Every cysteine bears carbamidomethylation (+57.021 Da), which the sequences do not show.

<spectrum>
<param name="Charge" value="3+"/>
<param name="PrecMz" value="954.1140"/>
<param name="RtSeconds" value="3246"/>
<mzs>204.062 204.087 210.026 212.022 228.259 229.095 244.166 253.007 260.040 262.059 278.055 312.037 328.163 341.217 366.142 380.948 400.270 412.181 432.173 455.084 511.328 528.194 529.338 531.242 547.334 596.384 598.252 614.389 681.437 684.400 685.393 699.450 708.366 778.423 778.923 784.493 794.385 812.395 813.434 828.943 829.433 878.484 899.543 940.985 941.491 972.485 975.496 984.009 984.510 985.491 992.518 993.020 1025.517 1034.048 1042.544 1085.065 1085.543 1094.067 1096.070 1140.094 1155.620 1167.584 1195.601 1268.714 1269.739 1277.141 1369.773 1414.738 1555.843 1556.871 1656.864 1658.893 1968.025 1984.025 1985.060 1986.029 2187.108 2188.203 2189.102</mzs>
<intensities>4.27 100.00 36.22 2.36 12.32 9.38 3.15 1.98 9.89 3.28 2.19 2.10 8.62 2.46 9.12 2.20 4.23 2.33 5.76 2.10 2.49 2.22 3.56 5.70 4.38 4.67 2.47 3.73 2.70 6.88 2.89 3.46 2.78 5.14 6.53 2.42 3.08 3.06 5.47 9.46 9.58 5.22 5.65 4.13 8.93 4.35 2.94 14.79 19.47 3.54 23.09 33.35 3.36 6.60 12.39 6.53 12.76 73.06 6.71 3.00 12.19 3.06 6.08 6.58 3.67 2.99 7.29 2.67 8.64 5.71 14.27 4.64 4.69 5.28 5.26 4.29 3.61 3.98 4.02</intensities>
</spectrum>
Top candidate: NNVTGETILTQEHFRPK carrying about 876 Da of N-glycan of unsettled composition
Est. probability: 90%
Measured neutral mass: 2859.320 Da
Assigned peaks: 204.087 (HexNAc); 229.095 (b2); 244.166 (y2); 328.163 (b3); 366.142 (HexHexNAc); 400.270 (y3); 412.181 (b4-NH3); 528.194 (Hex2HexNAc); 547.334 (y4); 598.252 (b6-NH3); 684.400 (y5); 685.393 (y11++); 778.423 (y13++); 778.923 (y13++ isotope); 813.434 (y6); 828.943 (y14++); 878.484 (y15++); 941.491 (y7); 992.518 (Y0++); 993.020 (Y0++ isotope); 1025.517 (b10-H2O); 1042.544 (y8); 1094.067 (Y1++); 1155.620 (y9); 1195.601 (Y2++); 1268.714 (y10); 1369.773 (y11); 1555.843 (y13); 1656.864 (y14); 1984.025 (Y0); 2187.108 (Y1)

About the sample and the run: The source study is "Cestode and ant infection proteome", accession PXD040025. In terms of species, the sample is from Temnothorax nylanderi. The proteins were cleaved with trypsin. Fragmentation: HCD; instrument: Q Exactive HF.